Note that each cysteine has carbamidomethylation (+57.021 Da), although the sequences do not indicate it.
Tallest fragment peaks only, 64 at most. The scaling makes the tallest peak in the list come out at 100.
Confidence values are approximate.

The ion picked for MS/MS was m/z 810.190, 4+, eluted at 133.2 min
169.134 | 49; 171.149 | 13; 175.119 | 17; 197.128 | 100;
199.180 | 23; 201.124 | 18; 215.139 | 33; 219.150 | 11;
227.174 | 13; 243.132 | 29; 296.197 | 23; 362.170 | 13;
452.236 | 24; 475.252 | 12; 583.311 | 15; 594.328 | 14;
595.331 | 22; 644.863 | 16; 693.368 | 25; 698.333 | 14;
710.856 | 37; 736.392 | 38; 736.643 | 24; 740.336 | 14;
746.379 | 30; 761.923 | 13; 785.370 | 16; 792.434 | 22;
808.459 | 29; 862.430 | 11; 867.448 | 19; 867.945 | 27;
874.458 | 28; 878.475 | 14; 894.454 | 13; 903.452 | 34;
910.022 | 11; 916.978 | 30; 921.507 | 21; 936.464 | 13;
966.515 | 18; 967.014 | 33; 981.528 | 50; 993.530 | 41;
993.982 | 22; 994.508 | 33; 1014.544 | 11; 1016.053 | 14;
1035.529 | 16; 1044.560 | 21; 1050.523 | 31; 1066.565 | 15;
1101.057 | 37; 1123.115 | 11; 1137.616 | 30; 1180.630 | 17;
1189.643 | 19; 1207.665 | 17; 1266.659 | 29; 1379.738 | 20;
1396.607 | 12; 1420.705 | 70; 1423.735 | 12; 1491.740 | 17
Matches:
  VPVPDGSLIDLTVVVNKAPSSVEEVNEKFR (0.99)
Mods: none
Chemical formula: C144H237N37O47
Intensity explained: 61%
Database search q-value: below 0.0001
From protein: Glyceraldehyde-3-phosphate dehydrogenase (gap, O67161)
Location: 234-263
Neutral mass: 3236.731 Da
Ions assigned:
a2	169.134
y1	175.119
b2	197.128
LI-CO internal	199.180
SL internal	201.124
LT internal	215.139
LI internal	227.174
b3	296.197
y7-H2O++	452.236
PDGSLI internal	583.311
y5	693.368
y12++	710.856
y27++++	736.392
y27++++ M+1	736.643
y13++	746.379
y6	792.434
y15++	867.448
y15++ M+1	867.945
y16++	916.978
y17++	966.515
y17++ M+1	967.014
y27+++	981.528
b10	993.530
y28+++	1014.544
y18++	1016.053
y8	1050.523
y19++	1066.565
y20++	1123.115
y21++	1180.630
b12-H2O	1189.643
b12	1207.665
y12	1420.705
y13	1491.740

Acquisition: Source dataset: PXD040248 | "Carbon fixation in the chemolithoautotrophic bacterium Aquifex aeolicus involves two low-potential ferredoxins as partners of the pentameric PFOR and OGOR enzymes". Sample source (organism): Aquifex aeolicus. The sample: strain: VF5; material: cells; medium: SME mineral medium with H2/CO2 and thiosulfate; time: late exponential phase; extract: soluble fraction. The peptides come from proteins digested with trypsin. The instrument was Q Exactive, and the fragmentation method was HCD.